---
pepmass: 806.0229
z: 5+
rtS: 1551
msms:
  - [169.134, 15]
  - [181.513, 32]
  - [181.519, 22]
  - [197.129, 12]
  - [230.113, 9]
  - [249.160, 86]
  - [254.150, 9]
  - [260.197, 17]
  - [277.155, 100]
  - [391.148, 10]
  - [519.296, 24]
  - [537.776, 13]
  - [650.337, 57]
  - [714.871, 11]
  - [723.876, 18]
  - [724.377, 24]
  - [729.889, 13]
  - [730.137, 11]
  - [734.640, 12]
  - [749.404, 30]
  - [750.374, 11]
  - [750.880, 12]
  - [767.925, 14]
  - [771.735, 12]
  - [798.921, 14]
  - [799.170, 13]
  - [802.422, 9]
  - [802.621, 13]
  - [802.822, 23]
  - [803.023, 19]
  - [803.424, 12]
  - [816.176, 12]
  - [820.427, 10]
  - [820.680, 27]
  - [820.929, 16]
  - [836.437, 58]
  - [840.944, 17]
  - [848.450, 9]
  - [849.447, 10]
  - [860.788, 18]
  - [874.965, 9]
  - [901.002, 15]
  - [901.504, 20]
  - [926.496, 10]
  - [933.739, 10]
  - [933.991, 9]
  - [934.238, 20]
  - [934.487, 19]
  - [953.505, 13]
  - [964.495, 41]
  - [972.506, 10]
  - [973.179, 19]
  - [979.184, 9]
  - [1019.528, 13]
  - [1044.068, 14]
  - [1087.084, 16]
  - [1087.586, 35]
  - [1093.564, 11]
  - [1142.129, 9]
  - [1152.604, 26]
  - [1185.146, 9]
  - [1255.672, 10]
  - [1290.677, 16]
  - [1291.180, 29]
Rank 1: IYMSGDLPEGNVRPKDKELVAPVAPVGTQQSVMMQIK - highly likely
Elemental formula: C176H293N47O54S3 | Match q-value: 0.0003 | Protein match: Calponin-homology (CH) domain-containing protein (CHLRE_17g704300v5, A0A2K3CP55) | Location: 853-889
Peak assignments: 169.134 int. PV-28; 197.129 int. PV; 230.113 int. TQ; 249.160 a2; 254.150 int. PVG; 260.197 y2; 277.155 b2; 391.148 int. MMQ; 519.296 y4; 537.776 y9-18^2; 650.337 y5; 714.871 y13-18^2; 723.876 y13^2; 724.377 y13^2 M+1; 749.404 y6; 750.880 y14-17^2; 771.735 b21^3; 802.422 precursor-18^5; 802.621 precursor-17^5; 802.822 precursor-17^5 M+1; 803.023 precursor-17^5 M+2; 836.437 y7; 848.450 y16-18^2; 860.788 b24^3; 933.991 y18-17^2; 934.487 y18-17^2 M+1; 964.495 y8; 1290.677 b24^2; 1291.180 b24^2 M+1

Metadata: The sample was taken from Chlamydomonas reinhardtii. Deciliated cilia cross-linked in situ with 1 mM DSSO, acetone precipitated, reduced, alkylated, digested with trypsin/LysC, C18 desalted, fractionated by Superdex 30 size exclusion chromatography; Orbitrap Eclipse LC-MS with FAIMS at several compensation voltages. The sample: strain: CC-4422 (dhc1b-3, mt+); genotype: dhc1b-3 temperature-sensitive dynein-2 heavy chain mutant; material: cilia; treatment: 34 °C for 10 hours, in situ DSSO cross-linking; medium: Tris-acetate-phosphate (TAP); extract: DSSO cross-linked peptides, size exclusion chromatography fraction; fraction: SEC B2. The protease here was trypsin. The instrument was Orbitrap Eclipse.